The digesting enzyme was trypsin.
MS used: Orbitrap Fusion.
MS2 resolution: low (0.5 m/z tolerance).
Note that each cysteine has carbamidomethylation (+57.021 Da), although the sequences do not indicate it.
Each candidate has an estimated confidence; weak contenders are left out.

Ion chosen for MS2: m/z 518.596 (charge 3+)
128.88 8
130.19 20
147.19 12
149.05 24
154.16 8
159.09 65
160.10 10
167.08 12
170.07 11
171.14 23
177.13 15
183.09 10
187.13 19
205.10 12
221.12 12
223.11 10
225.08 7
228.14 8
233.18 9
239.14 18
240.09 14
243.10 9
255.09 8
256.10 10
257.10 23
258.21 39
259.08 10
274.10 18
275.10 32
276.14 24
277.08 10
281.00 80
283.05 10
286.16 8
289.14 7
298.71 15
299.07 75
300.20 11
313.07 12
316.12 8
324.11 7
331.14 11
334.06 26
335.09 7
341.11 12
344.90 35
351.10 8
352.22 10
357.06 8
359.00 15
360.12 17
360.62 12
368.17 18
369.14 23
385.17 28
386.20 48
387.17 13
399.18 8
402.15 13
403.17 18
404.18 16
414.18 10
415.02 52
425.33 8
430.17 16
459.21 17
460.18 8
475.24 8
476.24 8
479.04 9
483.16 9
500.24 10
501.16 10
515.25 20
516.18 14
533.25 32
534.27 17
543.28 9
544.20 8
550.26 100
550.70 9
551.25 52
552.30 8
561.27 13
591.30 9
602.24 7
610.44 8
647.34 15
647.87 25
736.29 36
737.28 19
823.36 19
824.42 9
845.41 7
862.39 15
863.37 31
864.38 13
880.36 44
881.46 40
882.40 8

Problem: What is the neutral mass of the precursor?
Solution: Neutral mass: 1552.766 Da; formula: (m/z − 1.00728) × 3.

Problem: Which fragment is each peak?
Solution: 147.19: y1, 159.09: Imm-W, 228.14: b3, 275.10: y2, 357.06: b4, 385.17: y3-18, 403.17: y3, 414.18: b5, 550.26: y4, 561.27: b6, 736.29: y5, 737.28: y5 iso1, 823.36: y6, 824.42: y6 iso1, 880.36: y7

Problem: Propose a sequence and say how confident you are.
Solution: GGIEGFLGSWFQQK - very high

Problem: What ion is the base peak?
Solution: m/z 550.26 represents y4, namely the last 4 residues (FQQK), charge 1+.